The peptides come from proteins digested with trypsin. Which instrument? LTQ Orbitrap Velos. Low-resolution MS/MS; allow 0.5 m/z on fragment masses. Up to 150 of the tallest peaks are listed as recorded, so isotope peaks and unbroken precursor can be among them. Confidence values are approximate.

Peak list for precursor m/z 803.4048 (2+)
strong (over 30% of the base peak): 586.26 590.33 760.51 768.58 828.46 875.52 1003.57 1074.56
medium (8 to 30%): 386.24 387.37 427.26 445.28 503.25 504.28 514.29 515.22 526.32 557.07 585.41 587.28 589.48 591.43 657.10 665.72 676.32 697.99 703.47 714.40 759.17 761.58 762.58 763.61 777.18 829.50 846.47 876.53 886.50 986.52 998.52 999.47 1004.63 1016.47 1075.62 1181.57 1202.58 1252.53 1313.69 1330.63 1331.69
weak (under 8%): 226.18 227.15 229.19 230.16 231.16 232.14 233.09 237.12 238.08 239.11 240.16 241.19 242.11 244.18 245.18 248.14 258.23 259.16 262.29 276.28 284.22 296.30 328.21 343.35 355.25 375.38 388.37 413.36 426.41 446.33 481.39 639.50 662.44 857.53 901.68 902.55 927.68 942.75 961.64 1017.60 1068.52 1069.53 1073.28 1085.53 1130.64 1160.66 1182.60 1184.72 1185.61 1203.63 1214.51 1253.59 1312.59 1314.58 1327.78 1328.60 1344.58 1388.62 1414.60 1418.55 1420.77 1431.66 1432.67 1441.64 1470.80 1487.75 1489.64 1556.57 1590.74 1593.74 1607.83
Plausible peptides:
* QFQQAQDGLSGALSR [99%]
PTMs: none | Molecular formula: C67H108N22O24 | Calculated monoisotopic mass: 1604.7907 Da | Matched intensity: 68% | Bond coverage: 13 of 14 | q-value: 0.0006 | Measured neutral mass: 1604.795 Da | Order not fixed by the main ion series: Q1-F2
Fragment matches:
- 262.29: y2
- 375.38: y3
- 503.25: y5
- 590.33: y6
- 703.47: y7
- 760.51: y8
- 875.52: y9
- 1003.57: y10
- 1074.56: y11
- 1202.58: y12
- 1330.63: y13
- 276.28: b2
- 846.47: b7
- 1016.47: b9
- 1160.66: b11
- 1344.58: b13
- 1431.66: b14
- 244.18: y2-H2O
- 857.53: y9-H2O
- 986.52: y10-NH3
- 1184.72: y12-H2O
- 1185.61: y12-NH3
- 1312.59: y13-H2O
- 1313.69: y13-NH3
- 258.23: b2-H2O
- 386.24: b3-H2O
- 514.29: b4-H2O
- 515.22: b4-NH3
- 585.41: b5-H2O
- 586.26: b5-NH3
- 714.40: b6-NH3
- 828.46: b7-H2O
- 998.52: b9-H2O
- 999.47: b9-NH3
- 1085.53: b10-H2O
- 1214.51: b12-NH3
- 1327.78: b13-NH3
- 1414.60: b14-NH3
- 248.14: a2
- 587.28: b5-NH3 M+1
- 591.43: y6 M+1
- 761.58: y8 M+1
- 829.50: b7-H2O M+1
- 876.53: y9 M+1
- 1004.63: y10 M+1
- 1017.60: b9 M+1
- 1075.62: y11 M+1
- 1314.58: y13-NH3 M+1
- 1328.60: b13-NH3 M+1
- 1331.69: y13 M+1
- 1432.67: b14 M+1